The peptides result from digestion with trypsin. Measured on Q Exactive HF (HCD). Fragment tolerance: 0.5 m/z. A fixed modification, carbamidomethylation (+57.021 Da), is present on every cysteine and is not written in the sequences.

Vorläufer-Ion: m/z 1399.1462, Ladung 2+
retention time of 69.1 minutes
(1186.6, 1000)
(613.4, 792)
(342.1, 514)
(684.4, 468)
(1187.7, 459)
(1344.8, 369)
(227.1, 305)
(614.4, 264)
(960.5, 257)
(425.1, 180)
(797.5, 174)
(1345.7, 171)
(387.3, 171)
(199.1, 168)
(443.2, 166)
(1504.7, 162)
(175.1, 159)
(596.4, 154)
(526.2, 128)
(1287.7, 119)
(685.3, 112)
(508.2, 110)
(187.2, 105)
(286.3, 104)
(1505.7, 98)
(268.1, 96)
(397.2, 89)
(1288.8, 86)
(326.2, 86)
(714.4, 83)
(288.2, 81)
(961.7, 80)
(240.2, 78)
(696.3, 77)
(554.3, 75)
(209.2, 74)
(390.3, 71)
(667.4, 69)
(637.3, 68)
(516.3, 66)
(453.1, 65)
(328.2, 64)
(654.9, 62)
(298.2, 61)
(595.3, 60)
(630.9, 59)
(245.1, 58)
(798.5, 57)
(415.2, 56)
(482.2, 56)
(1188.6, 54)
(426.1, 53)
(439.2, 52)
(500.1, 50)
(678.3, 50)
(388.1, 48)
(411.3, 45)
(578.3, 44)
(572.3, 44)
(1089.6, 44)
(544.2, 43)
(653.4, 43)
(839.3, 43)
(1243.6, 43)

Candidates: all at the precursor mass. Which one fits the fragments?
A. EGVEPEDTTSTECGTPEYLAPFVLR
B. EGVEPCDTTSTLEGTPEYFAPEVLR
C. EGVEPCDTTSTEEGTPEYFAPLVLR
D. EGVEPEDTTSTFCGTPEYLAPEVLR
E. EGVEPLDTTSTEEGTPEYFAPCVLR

D, which is EGVEPEDTTSTFCGTPEYLAPEVLR.

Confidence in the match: 98%
Marked peaks:
y1: 175.1
y2: 288.2
y3: 387.3
y4: 516.3
y5: 613.4
y6: 684.4
y7: 797.5
y8: 960.5
y9: 1089.6
y10: 1186.6
y11: 1287.7
y12: 1344.8
y13: 1504.7
b2: 187.2
b3: 286.3
b4: 415.2
y5-H2O: 595.3
y5-NH3: 596.4
y6-NH3: 667.4
b3-H2O: 268.1
b4-H2O: 397.2
b8-H2O: 839.3
y3 iso1: 388.1
y5 iso1: 614.4
y6 iso1: 685.3
y7 iso1: 798.5
y8 iso1: 961.7
y10 iso1: 1187.7
y11 iso1: 1288.8
y12 iso1: 1345.7
y13 iso1: 1505.7